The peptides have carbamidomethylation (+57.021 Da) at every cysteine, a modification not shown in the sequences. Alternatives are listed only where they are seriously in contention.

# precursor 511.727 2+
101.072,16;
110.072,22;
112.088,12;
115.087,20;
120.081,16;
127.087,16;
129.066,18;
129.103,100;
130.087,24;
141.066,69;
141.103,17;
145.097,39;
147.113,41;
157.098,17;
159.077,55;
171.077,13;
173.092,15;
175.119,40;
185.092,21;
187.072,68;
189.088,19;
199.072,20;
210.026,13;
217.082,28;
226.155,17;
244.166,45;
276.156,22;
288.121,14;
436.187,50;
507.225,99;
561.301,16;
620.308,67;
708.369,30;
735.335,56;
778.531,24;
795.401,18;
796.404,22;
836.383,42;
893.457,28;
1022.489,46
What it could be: {"ADTDLACEK": "very high"}
Chemical formula: C40H67N11O18S
Backbone bonds with an ion: 7 of 8
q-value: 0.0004
Species: Mus musculus
Order not fixed by the main ion series: A1-D2
Explained peaks:
129.103 → y1-H2O
130.087 → y1-NH3
147.113 → y1
159.077 → a2
187.072 → b2
189.088 → internal DT-CO
199.072 → internal DT-H2O
217.082 → internal DT
276.156 → y2
288.121 → b3
436.187 → y3
507.225 → y4
620.308 → y5
735.335 → y6
836.383 → y7

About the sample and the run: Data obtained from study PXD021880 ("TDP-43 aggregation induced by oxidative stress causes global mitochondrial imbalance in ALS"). The sample derives from Mus musculus. For digestion, trypsin was used. Tandem mass spectra were obtained on Q Exactive HF. Where isotope peaks gave a fragment's charge, it was converted to its singly charged m/z.